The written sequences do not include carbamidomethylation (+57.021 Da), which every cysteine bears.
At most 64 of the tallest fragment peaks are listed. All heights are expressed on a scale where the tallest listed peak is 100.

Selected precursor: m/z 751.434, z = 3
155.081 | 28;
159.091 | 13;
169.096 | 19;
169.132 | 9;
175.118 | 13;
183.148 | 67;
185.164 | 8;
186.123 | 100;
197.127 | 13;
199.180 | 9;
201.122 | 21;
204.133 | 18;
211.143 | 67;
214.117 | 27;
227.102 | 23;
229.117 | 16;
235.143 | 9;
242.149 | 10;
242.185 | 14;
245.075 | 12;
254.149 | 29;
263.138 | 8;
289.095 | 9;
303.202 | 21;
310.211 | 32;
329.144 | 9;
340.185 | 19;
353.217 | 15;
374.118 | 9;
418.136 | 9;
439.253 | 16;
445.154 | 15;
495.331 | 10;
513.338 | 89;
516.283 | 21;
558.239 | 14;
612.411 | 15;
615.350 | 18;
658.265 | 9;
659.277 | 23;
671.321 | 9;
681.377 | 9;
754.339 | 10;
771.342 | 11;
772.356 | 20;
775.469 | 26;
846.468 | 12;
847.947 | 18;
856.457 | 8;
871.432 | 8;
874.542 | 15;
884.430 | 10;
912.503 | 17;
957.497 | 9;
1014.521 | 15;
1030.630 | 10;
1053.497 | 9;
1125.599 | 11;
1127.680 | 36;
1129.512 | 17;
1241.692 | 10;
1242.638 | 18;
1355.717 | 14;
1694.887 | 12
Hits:
1. NVDEEALLKIPGVVYVPLVGK	99%
Modified residues: none; Elemental formula: C105H174N24O30; Calculated monoisotopic mass: 2251.2828 Da; Matched intensity: 45%; Backbone bonds with an ion: 13 of 20; Protein match: Uncharacterized protein (PTTT1_LOCUS19567, A0A8J9SKN0); Protein's organism: Phaeodactylum tricornutum; Stretches of unproven order: N1-V2, E4-A6, K9-I10, G12-V13, P17-L18, G20-K21
Assignments: 186.123 (a2), 204.133 (y2), 214.117 (b2), 254.149 (internal PGV), 303.202 (y3), 310.211 (internal VPL), 329.144 (b3), 353.217 (internal PGVV), 374.118 (internal DEE), 445.154 (internal DEEA), 513.338 (y5), 516.283 (internal PGVVY), 612.411 (y6), 615.350 (internal PGVVYV), 658.265 (b6), 771.342 (b7), 775.469 (y7), 874.542 (y8), 884.430 (b8), 1030.630 (y10), 1125.599 (b10), 1127.680 (y11)

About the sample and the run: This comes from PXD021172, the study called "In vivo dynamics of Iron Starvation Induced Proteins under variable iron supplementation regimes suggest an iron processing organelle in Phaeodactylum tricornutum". Species of origin: Phaeodactylum tricornutum. Recorded for this sample: material: cells. The proteins underwent trypsin digestion. Instrument: Q Exactive Plus.